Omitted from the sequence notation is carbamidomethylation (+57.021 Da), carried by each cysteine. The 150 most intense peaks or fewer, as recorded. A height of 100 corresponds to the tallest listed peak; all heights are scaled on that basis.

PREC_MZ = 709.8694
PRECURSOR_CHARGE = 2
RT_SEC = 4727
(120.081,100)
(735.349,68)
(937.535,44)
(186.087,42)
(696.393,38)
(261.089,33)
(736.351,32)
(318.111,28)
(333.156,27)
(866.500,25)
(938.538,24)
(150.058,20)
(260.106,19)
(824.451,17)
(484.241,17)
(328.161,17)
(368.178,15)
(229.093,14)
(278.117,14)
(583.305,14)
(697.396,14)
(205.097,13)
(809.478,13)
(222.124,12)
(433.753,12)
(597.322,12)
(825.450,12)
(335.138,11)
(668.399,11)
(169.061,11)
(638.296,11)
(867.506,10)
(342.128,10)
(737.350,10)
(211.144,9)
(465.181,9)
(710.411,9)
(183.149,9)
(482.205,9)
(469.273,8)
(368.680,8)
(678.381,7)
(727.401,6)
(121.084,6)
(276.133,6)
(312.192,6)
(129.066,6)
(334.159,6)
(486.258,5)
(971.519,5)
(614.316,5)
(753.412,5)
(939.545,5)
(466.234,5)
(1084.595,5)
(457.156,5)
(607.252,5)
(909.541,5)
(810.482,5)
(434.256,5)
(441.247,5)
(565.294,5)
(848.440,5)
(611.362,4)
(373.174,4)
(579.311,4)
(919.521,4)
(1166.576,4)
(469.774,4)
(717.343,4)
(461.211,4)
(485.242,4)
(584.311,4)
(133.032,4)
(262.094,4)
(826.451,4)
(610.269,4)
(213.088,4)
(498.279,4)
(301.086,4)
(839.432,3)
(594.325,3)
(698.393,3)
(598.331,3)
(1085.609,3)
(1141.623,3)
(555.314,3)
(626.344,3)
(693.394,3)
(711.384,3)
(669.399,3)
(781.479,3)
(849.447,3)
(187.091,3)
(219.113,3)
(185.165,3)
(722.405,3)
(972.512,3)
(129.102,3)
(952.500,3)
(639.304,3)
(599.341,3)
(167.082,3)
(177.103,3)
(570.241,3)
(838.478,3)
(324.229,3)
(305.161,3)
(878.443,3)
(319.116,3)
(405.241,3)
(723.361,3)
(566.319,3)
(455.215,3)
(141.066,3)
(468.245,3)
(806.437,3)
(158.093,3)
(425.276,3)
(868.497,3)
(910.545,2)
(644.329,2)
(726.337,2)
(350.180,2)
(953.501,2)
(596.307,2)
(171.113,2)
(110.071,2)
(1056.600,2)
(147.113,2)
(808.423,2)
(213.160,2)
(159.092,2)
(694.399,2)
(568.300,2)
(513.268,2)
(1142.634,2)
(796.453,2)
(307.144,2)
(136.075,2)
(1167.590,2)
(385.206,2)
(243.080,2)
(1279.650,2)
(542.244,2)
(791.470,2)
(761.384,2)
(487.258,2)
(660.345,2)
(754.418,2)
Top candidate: LPITGDVIGAFGQM
P(correct): 0.99
Molecular formula: C64H103N15O19S
Matched intensity: 58%
Cleavage: one end was not made by the enzyme
Order taken from the database: L1-P2, G5-D6
Peaks accounted for: Imm-F (120.08), Imm-F M+1 (121.08), internal GA (129.07), y1 (150.06), internal GQ-CO (158.09), internal IG (171.11), internal FG-CO (177.10), a2 (183.15), internal VI-CO (185.17), internal GQ (186.09), internal GQ M+1 (187.09), internal FG (205.10), b2 (211.14), internal VI (213.16), internal AF (219.11), y2-H2O (260.11), y2-NH3 (261.09), y2-NH3 M+1 (262.09), internal GAF (276.13), y2 (278.12), internal PIT (312.19), y3-NH3 (318.11), y3-NH3 M+1 (319.12), b3 (324.23), internal FGQ (333.16), internal FGQ M+1 (334.16), y3 (335.14), internal TGDV (373.17), internal GDVI (385.21), b4 (425.28), y4-NH3 (465.18), y4 (482.21), internal PITGD (484.24), internal PITGD M+1 (485.24), b6-H2O (579.31), internal PITGDV (583.31), internal PITGDV M+1 (584.31), b6 (597.32), b6 M+1 (598.33), y6 (610.27), a7 (668.40), a7 M+1 (669.40), b7-H2O (678.38), b7 (696.39), b7 M+1 (697.40), a8 (781.48), b8-H2O (791.47), b8 (809.48), b8 M+1 (810.48), b9 (866.50), b9 M+1 (867.51), a10 (909.54), a10 M+1 (910.55), b10-H2O (919.52), b10 (937.54), b10 M+1 (938.54), b10 M+2 (939.55), b11 (1084.60), b12 (1141.62), b12 M+1 (1142.63)

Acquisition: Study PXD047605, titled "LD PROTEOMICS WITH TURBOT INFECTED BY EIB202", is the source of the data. The sample material stems from Scophthalmus maximus. Conditions of this sample: material: liver lipid droplets; time: 48 hours post-injection; treatment: PBS injection (control). Proteolysis was carried out with trypsin. Instrument: Q Exactive HF, HCD.